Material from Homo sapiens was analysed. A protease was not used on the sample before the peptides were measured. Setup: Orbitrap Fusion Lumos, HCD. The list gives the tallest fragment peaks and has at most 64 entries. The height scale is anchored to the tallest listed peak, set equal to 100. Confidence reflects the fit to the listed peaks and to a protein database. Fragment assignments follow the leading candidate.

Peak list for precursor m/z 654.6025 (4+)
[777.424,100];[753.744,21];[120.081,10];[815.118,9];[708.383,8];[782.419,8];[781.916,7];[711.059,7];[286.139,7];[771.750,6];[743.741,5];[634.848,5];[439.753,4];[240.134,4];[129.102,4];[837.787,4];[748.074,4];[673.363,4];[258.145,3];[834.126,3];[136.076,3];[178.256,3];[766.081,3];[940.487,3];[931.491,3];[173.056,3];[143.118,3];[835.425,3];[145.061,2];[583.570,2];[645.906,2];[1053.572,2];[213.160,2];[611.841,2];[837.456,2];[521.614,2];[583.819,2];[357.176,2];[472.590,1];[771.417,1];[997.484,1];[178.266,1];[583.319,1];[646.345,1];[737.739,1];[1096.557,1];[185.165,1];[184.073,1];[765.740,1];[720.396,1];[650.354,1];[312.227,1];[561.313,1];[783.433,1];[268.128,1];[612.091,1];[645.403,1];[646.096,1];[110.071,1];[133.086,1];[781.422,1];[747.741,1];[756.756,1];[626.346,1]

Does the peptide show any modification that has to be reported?
No reportable modification.

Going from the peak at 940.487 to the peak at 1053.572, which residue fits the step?
gap=113.085; residue=leucine or isoleucine (L/I); residue mass=113.084

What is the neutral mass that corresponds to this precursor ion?
Taking the proton mass 1.00728 off the m/z and then multiplying by 4 gives 2614.381 Da.

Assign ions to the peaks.
120.081 = F immonium, 145.061 = a2, 173.056 = b2, 258.145 = a3, 268.128 = b3-H2O, 286.139 = b3, 357.176 = b4, 439.753 = y6²⁺, 472.590 = y10³⁺, 521.614 = y11³⁺, 561.313 = y8²⁺, 583.319 = y18⁴⁺, 583.570 = y18⁴⁺ M+1, 583.819 = y18⁴⁺ M+2, 634.848 = y9²⁺, 673.363 = y15³⁺, 708.383 = y10²⁺, 711.059 = y16³⁺, 753.744 = y17³⁺, 777.424 = y18³⁺, 781.916 = y11²⁺, 782.419 = y11²⁺ M+1, 815.118 = y19³⁺, 834.126 = y20³⁺, 931.491 = y14²⁺, 940.487 = b9, 1053.572 = b10

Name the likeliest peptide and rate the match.
DGIAQIRGEIFFFKDRFIWRT 99%